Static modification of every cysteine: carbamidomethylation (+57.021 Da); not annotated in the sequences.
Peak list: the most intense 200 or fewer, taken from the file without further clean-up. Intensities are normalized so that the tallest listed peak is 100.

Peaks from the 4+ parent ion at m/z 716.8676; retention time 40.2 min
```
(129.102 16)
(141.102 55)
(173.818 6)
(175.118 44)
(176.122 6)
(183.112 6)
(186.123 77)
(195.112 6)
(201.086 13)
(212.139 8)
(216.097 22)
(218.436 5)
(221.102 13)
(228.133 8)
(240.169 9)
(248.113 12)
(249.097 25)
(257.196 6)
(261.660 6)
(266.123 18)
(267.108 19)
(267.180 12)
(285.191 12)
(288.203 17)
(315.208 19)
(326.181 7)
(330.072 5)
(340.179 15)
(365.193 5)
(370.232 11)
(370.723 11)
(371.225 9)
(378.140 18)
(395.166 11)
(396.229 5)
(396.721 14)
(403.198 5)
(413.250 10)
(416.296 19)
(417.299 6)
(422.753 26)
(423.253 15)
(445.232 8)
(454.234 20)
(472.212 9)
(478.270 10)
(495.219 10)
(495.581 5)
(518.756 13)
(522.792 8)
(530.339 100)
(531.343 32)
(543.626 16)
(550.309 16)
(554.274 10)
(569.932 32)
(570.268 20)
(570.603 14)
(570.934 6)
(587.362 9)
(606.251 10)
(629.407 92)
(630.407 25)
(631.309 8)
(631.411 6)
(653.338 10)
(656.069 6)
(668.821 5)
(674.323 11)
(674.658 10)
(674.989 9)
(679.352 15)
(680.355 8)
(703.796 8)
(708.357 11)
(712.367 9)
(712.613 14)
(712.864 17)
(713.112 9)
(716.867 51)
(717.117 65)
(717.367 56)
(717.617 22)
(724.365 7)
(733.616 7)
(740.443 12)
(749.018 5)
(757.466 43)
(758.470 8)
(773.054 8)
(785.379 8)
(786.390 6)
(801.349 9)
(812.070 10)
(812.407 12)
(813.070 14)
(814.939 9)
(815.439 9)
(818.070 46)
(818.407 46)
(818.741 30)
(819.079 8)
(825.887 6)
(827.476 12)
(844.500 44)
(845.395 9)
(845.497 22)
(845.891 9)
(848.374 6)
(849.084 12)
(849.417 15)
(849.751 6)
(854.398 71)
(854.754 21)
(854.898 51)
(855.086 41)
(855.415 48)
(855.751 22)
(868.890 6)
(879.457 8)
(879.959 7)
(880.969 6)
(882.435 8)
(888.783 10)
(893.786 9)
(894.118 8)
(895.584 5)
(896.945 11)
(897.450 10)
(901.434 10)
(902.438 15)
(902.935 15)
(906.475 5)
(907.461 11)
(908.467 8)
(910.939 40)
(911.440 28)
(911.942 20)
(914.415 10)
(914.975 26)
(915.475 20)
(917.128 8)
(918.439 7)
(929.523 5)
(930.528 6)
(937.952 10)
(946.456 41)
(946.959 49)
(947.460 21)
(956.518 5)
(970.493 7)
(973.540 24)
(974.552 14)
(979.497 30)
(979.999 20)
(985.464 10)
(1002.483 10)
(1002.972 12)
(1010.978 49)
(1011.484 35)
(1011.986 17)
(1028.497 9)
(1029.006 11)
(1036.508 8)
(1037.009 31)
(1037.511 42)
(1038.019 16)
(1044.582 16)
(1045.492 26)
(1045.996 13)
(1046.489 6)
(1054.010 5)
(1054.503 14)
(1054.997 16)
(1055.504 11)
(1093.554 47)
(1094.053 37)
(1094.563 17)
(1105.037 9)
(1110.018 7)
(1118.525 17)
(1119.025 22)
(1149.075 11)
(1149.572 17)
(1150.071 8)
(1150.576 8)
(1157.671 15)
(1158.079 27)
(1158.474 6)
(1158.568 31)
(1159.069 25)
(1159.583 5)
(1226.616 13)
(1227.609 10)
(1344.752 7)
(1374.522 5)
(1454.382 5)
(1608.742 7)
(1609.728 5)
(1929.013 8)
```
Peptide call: RIQ(+0.98)HELEEAEERADIAESQVNKLR
Confidence in the match: secure
Modifications: deamidation on Q3
Molecular formula: C119H198N38O44
Theoretical neutral mass: 2863.4424 Da
Precursor error: -0.4 ppm
Cleavages seen: 14 of 23
Precursor neutral mass: 2863.441 Da
Interpreted peaks:
y1	175.118
y2	288.203
y3	416.296
y4	530.339
y5	629.407
y5²⁺	315.208
y6	757.466
y7	844.500
y7²⁺	422.753
y8	973.540
y9	1044.582
y9²⁺	522.792
y10	1157.671
y14²⁺	814.939
y14³⁺	543.626
y15²⁺	879.457
y16²⁺	914.975
y17²⁺	979.497
y17³⁺	653.338
b7	907.461
b7²⁺	454.234
b8	1036.508
b8²⁺	518.756
b9²⁺	554.274
b14²⁺	854.398
b14³⁺	569.932
b15²⁺	910.939
b16²⁺	946.456
b16³⁺	631.309
b17²⁺	1010.978
b17³⁺	674.323
b18²⁺	1054.503
b19²⁺	1118.525
y6-NH3	740.443
y6-NH3²⁺	370.723
y7-NH3	827.476
y8-NH3	956.518
y8-H2O²⁺	478.270
y17-H2O²⁺	970.493
b7-H2O²⁺	445.232
b14-H2O²⁺	845.395
b16-NH3²⁺	937.952
b18-H2O²⁺	1045.492
b19-NH3²⁺	1110.018
prec-H2O⁴⁺	712.367
prec-NH3⁴⁺	712.613
prec⁴⁺	716.867
EA internal	201.086
SQ internal	216.097
QV internal	228.133
Q(+0.98)H internal	267.108
ERAD internal	472.212
y1 M+1	176.122
y6-NH3²⁺ M+1	371.225
y3 M+1	417.299
y7²⁺ M+1	423.253
y4 M+1	531.343
b14³⁺ M+1	570.268
b14³⁺ M+2	570.603
b14³⁺ M+3	570.934
y5 M+1	630.407
y5 M+2	631.411
b17³⁺ M+1	674.658
b17³⁺ M+2	674.989
prec-NH3⁴⁺ M+1	712.864
prec-NH3⁴⁺ M+2	713.112
prec⁴⁺ M+1	717.117
prec⁴⁺ M+2	717.367
prec⁴⁺ M+3	717.617
y6 M+1	758.470
y14²⁺ M+1	815.439
y7 M+1	845.497
b14-H2O²⁺ M+1	845.891
b14²⁺ M+1	854.898
y15²⁺ M+1	879.959
b7 M+1	908.467
b15²⁺ M+1	911.440
b15²⁺ M+2	911.942
y16²⁺ M+1	915.475
b16²⁺ M+1	946.959
b16²⁺ M+2	947.460
y8 M+1	974.552
y17²⁺ M+1	979.999
b17²⁺ M+1	1011.484
b17²⁺ M+2	1011.986
b18-H2O²⁺ M+1	1045.996
b18-H2O²⁺ M+2	1046.489
b18²⁺ M+1	1054.997
b18²⁺ M+2	1055.504
b19²⁺ M+1	1119.025

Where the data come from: The sample was sourced from Homo sapiens. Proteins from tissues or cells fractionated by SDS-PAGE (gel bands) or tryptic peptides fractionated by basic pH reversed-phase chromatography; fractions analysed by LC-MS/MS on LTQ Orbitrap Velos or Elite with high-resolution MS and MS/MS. The sample: clinical group: histologically normal; time: fetal; material: heart; extract: basic reversed-phase peptide fractionation; method: basic reversed-phase fractionation, LTQ Orbitrap Elite; fraction: 05. Digestion: trypsin. Fragmentation: HCD.